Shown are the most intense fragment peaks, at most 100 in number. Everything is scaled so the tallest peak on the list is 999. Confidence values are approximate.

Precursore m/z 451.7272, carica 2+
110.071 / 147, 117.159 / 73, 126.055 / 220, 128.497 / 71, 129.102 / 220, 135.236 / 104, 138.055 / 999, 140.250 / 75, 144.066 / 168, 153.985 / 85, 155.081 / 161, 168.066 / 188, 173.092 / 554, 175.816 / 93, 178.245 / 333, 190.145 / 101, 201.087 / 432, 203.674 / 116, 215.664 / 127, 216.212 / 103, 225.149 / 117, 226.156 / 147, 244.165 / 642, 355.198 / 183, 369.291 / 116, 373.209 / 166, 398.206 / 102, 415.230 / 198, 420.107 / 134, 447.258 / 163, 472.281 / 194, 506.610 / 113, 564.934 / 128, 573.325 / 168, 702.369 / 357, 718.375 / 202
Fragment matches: 244.165 y2 +PK | 373.209 y3 +E | 472.281 y4 +V | 573.325 y5 +T | 702.369 y6 +E | 201.087 b2 +AE | 129.102 y1-H2O | 226.156 y2-H2O | 355.198 y3-H2O | 173.092 a2
Proposed peptides:
1) AEETVEPK, confident
Modifications: none
Chemical formula: C38H63N9O16
Calculated monoisotopic mass: 901.4393 Da
Share of listed intensity explained: 41%
Bond coverage: 5 of 7
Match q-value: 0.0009
Protein match: Zinc metalloprotease ZmpB (zmpB, Q9L7Q2)
Taxon: Streptococcus pneumoniae

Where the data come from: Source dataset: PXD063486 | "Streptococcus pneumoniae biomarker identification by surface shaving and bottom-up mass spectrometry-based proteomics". Origin (species): Streptococcus pneumoniae. Recorded for this sample: strain: CCUG 17113; material: intact cells (surface-shaved peptides); medium: Columbia agar with 5% horse blood; time: 18 h (stationary phase); extract: trypsin surface shaving; method: Orbitrap Fusion Lumos, DDA. The digest was prepared with trypsin.